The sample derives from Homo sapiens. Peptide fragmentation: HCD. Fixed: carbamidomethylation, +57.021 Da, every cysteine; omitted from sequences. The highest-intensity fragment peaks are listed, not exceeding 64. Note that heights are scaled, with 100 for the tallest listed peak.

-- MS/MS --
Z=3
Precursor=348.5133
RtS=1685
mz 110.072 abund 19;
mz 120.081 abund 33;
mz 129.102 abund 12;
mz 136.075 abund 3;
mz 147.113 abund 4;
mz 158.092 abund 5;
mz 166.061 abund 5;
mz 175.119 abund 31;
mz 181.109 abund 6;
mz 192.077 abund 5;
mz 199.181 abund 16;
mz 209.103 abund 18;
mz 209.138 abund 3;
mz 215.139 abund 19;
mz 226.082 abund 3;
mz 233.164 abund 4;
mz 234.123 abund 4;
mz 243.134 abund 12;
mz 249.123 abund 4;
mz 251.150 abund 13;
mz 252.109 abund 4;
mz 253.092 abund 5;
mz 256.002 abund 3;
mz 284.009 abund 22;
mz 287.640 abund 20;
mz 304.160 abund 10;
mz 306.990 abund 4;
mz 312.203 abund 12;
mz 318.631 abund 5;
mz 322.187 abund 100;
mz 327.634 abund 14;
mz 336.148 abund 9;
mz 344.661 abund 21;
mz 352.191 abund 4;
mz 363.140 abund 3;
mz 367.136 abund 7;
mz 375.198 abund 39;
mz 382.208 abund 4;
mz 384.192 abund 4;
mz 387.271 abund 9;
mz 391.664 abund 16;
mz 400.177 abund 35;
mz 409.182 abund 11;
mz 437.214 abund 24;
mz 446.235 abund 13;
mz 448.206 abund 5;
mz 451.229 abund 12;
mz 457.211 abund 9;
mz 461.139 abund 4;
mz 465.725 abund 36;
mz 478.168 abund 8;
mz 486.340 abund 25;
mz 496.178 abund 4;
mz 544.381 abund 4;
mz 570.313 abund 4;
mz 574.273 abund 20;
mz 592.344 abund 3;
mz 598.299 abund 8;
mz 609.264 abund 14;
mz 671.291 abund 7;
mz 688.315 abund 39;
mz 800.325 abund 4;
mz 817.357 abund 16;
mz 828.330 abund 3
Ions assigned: y2 = 322.187; y5 = 688.315; y7(2+) = 465.725; y6-H2O(2+) = 400.177; Imm-F = 120.081; y1 = 175.119; y3 = 437.214; y5(2+) = 344.661; y4 = 574.273; y4(2+) = 287.640; internal LE-CO = 215.139; Imm-H = 110.072; y6 = 817.357; a2 = 199.181; internal LE = 243.134; y6(2+) = 409.182; b5(2+) = 304.160; y7-NH3(2+) = 457.211; y5-NH3(2+) = 336.148; internal NHD = 367.136; y5-NH3 = 671.291; internal HD = 253.092; y1-NH3 = 158.092; y6-NH3 = 800.325; internal ENHD = 496.178; internal NH = 252.109
Ranking:
* ILENHDFR, 99%
Mods: none | Chemical formula: C46H70N14O14 | Monoisotopic mass: 1042.5196 Da | Mass error: -1.5 ppm | Matched intensity: 61% | Source protein: Ret finger protein-like 4B (RFPL4B, Q6ZWI9) | Measured neutral mass: 1042.518 Da | Residues the ladder does not order: none